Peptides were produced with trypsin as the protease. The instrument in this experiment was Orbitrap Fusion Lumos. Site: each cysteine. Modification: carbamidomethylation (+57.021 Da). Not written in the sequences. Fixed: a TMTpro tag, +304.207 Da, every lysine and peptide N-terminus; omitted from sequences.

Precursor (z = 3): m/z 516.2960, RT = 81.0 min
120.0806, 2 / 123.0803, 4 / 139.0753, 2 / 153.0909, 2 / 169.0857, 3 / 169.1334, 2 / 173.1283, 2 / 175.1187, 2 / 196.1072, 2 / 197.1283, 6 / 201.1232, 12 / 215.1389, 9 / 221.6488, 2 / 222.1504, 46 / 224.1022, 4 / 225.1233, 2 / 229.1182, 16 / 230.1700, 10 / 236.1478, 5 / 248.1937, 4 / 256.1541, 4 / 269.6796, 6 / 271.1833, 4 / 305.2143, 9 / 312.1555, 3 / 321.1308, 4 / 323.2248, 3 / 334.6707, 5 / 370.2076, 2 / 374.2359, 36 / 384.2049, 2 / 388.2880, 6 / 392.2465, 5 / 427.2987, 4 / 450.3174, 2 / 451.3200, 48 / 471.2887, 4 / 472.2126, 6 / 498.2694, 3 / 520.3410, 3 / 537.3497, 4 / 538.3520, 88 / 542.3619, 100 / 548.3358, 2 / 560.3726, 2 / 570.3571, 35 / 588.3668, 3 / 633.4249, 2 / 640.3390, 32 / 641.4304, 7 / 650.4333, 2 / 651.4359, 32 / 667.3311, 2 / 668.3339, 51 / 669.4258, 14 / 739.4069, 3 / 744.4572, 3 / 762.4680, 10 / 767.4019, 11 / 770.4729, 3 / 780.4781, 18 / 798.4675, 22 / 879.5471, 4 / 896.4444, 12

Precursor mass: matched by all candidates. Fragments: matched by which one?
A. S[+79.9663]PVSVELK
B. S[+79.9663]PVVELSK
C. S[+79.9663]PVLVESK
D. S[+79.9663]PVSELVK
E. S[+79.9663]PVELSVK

B, S[+79.9663]PVVELSK. Matched b and y ions: 4 for A, 10 for B, 6 for C, 4 for D and 4 for E.

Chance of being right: 0.99
Peak identities: 169.13 = int PV-CO, 173.13 = int LS-CO, 197.13 = int PV, 201.12 = int LS, 229.12 = int VE, 269.68 = y2 2+, 305.21 = cleaved tag, 451.32 = y1, 471.29 = b2-H3PO4, 472.21 = b1, 520.34 = y2-H2O, 538.35 = y2, 570.36 = b3-H3PO4, 633.42 = y3-H2O, 640.34 = a3, 651.44 = y3, 668.33 = b3, 669.43 = b4-H3PO4, 739.41 = a4, 762.47 = y4-H2O, 767.40 = b4, 780.48 = y4, 798.47 = b5-H3PO4, 879.55 = y5, 896.44 = b5